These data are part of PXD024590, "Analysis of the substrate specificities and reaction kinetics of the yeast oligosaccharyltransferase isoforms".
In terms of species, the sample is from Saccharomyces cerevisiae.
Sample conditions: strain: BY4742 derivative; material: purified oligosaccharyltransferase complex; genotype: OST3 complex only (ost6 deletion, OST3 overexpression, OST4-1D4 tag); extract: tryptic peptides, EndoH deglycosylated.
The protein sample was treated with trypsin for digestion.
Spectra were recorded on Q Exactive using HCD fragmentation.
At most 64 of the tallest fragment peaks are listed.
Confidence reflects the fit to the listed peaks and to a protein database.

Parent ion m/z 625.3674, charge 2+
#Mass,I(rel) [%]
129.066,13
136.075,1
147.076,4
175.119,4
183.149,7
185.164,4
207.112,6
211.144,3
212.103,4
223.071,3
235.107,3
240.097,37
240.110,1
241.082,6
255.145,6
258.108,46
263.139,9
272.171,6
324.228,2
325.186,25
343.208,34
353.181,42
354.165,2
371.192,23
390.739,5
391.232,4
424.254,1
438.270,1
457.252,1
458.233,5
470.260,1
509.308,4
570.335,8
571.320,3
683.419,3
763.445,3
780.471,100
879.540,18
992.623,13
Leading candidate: EQIVPILNAPR
Probability correct: 99%
Formula: C56H96N16O16; Matched intensity: 81%; Bond coverage: 9 of 10; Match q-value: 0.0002
Ion assignments:
y1: 175.12
y2: 272.17
y3: 343.21
y4: 457.25
y5: 570.34
y6: 683.42
y7: 780.47
y7^2: 390.74
y8: 879.54
y9: 992.62
b2: 258.11
b3: 371.19
b4: 470.26
y2-17: 255.15
y7-17: 763.45
b2-18: 240.10
b2-17: 241.08
b3-18: 353.18
b3-17: 354.17
internal PI-28: 183.15
internal PI: 211.14
internal PIL: 324.23
internal QIVP: 438.27
internal PILNA: 509.31